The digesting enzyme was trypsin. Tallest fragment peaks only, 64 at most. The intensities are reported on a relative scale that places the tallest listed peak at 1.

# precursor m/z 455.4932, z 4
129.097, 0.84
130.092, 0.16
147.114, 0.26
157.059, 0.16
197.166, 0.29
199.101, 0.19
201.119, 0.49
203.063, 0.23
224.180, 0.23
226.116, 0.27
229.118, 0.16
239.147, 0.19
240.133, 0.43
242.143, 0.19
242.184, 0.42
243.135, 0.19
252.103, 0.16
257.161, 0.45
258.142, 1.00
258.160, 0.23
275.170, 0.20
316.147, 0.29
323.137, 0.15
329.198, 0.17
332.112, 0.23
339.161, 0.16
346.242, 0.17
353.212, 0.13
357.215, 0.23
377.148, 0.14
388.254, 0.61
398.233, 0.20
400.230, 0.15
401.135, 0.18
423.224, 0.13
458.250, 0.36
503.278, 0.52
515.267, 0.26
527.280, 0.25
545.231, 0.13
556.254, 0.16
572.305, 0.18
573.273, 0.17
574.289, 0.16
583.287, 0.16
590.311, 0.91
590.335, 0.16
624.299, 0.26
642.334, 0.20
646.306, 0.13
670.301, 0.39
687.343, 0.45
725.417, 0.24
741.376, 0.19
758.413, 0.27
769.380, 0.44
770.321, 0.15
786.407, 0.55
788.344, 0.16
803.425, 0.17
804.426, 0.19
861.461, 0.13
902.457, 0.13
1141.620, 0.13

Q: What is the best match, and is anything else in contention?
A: KLSEDNVKDLSSDLQK (prob. 99%)

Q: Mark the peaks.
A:
147.11	y1
224.18	b2-H2O
242.18	b2
243.14	y4-H2O²⁺
257.16	y2-H2O
258.14	y2-NH3
275.17	y2
316.15	int. DLS
357.22	int. KDL
388.25	y3
503.28	y4
515.27	b9²⁺
556.25	b5-NH3
572.31	y5-H2O
590.31	y5
670.30	b6-NH3
687.34	b6
769.38	b7-NH3
786.41	b7

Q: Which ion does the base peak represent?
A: m/z 258.142, ion y2-NH3, the last 2 residues (QK), charge 1+ after loss of ammonia.

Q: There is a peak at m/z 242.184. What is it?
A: The ion observed at m/z 242.184 is b2. It represents the first 2 residues (KL), charge 1+.

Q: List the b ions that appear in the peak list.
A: b2, b6, b7 and b9.